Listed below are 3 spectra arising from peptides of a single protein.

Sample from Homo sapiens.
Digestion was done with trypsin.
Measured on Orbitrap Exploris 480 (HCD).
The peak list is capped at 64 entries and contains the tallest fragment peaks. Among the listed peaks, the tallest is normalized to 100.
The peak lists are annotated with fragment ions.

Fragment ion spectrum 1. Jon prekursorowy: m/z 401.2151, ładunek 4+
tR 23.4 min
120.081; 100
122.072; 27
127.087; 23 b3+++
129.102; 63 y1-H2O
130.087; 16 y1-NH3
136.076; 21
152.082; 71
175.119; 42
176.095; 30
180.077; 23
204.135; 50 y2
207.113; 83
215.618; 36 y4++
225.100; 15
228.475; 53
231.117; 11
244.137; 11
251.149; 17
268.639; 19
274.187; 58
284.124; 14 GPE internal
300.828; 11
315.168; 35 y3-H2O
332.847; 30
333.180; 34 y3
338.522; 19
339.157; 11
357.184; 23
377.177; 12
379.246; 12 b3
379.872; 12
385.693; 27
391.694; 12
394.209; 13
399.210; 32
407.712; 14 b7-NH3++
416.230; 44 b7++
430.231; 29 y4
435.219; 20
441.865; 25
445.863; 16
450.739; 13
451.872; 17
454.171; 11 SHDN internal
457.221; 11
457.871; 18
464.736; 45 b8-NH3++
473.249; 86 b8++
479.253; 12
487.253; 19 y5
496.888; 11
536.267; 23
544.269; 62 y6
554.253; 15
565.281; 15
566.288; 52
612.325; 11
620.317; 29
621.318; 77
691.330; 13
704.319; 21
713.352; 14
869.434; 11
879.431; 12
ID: KLHISHDNIGGPEGK
Match probability: 99%
Next best: none

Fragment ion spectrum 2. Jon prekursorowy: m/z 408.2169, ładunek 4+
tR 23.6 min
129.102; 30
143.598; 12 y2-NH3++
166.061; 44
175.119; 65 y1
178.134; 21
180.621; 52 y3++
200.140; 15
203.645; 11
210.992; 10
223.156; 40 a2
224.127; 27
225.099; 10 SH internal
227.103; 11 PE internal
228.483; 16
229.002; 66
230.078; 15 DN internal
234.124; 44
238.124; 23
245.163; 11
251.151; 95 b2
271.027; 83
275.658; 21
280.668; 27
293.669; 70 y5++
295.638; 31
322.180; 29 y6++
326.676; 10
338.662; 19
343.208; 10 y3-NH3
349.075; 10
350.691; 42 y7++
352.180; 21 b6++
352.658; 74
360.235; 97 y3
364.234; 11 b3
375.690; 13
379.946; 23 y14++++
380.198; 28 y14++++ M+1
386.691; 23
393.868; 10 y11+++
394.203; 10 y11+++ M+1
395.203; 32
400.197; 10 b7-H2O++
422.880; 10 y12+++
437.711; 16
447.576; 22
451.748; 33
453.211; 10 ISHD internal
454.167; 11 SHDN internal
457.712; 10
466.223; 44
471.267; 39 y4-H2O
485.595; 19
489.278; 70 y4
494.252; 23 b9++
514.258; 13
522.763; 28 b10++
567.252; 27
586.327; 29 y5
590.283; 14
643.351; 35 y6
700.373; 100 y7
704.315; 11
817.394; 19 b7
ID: LHISHDNIGGPEGKR
Match probability: 99%
Next best: none

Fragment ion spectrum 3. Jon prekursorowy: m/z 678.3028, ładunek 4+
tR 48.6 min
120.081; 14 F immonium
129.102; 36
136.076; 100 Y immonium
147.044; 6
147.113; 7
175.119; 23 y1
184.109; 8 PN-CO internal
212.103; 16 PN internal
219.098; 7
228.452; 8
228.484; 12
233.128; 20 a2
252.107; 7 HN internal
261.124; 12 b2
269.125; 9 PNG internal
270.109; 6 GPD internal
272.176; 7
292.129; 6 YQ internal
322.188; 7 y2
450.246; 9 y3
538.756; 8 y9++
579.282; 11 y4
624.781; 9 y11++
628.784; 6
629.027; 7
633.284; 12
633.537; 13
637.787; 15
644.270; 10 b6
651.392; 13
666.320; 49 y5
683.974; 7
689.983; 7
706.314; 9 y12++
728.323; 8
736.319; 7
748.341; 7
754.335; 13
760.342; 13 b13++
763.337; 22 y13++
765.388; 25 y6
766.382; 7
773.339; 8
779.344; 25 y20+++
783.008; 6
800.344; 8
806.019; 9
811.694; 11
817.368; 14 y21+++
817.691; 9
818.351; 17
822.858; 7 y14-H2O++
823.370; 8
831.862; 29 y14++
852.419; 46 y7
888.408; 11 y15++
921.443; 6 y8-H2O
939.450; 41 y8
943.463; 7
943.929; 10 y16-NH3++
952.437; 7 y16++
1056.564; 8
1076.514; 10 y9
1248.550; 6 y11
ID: YPNGPDYQLHNYGDHSSVSEQFR
Match probability: 99%
Next best: none

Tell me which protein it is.
Homeobox protein Hox-A5 (HOXA5, P20719).

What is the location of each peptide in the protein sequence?
YPNGPDYQLHNYGDHSSVSEQFR (13-35), KLHISHDNIGGPEGK (182-196), LHISHDNIGGPEGKR (183-197).

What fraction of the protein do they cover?
They cover 14% of the protein, 39 of its 270 residues.